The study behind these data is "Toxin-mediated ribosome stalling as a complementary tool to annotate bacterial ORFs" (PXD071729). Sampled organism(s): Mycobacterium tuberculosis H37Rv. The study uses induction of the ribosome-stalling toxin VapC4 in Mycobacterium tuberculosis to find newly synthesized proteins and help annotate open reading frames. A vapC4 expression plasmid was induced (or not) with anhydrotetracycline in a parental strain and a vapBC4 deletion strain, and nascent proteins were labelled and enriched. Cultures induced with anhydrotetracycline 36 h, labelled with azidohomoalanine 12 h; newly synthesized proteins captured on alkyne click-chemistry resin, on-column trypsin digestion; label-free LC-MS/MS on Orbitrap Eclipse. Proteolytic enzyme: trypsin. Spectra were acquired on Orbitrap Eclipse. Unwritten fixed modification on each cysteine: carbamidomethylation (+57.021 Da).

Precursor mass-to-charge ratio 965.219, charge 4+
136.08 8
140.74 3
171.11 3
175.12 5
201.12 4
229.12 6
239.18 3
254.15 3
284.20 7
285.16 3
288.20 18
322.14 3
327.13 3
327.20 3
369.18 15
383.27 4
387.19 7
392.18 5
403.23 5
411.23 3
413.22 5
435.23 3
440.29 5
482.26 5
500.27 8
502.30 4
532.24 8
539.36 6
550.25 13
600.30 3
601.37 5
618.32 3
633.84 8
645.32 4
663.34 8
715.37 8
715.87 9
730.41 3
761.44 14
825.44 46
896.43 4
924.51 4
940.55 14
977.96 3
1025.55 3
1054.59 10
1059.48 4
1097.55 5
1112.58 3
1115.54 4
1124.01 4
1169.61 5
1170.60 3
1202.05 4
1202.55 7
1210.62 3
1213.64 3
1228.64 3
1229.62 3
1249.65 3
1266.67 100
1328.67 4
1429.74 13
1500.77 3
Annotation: y1 (175.12), y7 (825.44), y7(2+) (413.22), y8 (924.51), y9 (1025.55), y10 (1112.58), y11 (1213.64), y12 (1328.67), y16(2+) (896.43), y17(2+) (977.96), y18(2+) (1059.48), y19(2+) (1124.01), y21(2+) (1202.05), b2 (171.11), b3 (284.20), b4 (383.27), b5 (440.29), b6 (539.36), b12 (1115.54), b13 (1228.64), y7-64 (761.44), b12-18 (1097.55), b13-18 (1210.62), int(VPG) (254.15), int(VQG) (285.16), int(VEY) (392.18), Y immonium (136.08), y21(2+)+i (1202.55)
Candidate: VAIVGVGNCASSLVQGVEYYYNADDTSTVPGLM[+15.9949]HVR
Confidence in the match: firm, 99%
Could also be: none close
Monoisotopic mass: 3856.8400 Da
Intensity explained: 35%
Backbone bonds with an ion: 19 of 35
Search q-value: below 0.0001
Species: Mycobacterium tuberculosis
Order not shown by the fragments: V1-A2, G7-S12, V14-Q15, G16-V17, Y21-D24, P30-V35
Likely co-fragmented peptide: LDLSAYPDNPLEVVDIR [z=2] - b2 (229.12), y2 (288.20), y3 (403.23), b5 (500.27), y4 (502.30), y5 (601.37), b6 (663.34), y6 (730.41), y8 (940.55), y9 (1054.59), y10 (1169.61), y11 (1266.67), y12 (1429.74), y13 (1500.77)